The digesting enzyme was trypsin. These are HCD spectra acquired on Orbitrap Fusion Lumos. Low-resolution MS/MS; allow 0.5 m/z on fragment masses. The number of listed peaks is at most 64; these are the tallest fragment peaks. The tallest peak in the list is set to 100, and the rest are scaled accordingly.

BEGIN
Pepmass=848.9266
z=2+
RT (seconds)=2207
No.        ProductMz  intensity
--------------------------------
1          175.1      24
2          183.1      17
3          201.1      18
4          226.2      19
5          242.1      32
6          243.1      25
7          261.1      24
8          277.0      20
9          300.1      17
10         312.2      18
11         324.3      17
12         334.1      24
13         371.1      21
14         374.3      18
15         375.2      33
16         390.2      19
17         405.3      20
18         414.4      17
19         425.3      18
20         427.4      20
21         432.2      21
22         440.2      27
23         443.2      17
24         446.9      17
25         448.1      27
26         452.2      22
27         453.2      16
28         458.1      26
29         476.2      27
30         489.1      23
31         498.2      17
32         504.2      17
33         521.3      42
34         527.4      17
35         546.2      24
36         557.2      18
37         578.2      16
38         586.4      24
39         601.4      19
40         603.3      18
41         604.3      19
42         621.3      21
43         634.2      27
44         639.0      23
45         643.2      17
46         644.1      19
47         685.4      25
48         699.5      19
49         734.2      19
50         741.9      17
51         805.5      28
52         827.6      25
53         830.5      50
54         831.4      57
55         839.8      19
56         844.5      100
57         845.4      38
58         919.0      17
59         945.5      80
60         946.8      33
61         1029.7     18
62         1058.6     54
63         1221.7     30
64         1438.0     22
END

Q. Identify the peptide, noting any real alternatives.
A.
1) TSADTYITPLIMENK, probability 99%

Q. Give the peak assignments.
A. {"y7": 844.5, "y8": 945.5, "y9": 1058.6, "y4": 521.3, "y7 13C": 845.4, "b4": 375.2, "b3-18": 242.1, "y10": 1221.7, "b5": 476.2, "y5": 634.2, "a5": 448.1, "b5-18": 458.1, "y2": 261.1, "b6-18": 621.3, "precursor-18^2+": 839.8, "y3": 390.2, "y4-17": 504.2}

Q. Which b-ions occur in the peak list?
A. b4 and b5.

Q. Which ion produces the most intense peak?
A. m/z 844.5 is labelled y7, which refers to the last 7 residues (PLIMENK), charge 1+.

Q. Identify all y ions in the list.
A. y2, y3, y4, y5, y7, y8, y9 and y10.

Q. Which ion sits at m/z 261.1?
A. Ion: y2. m/z: 261.1. Corresponds to the last 2 residues (NK), charge 1+.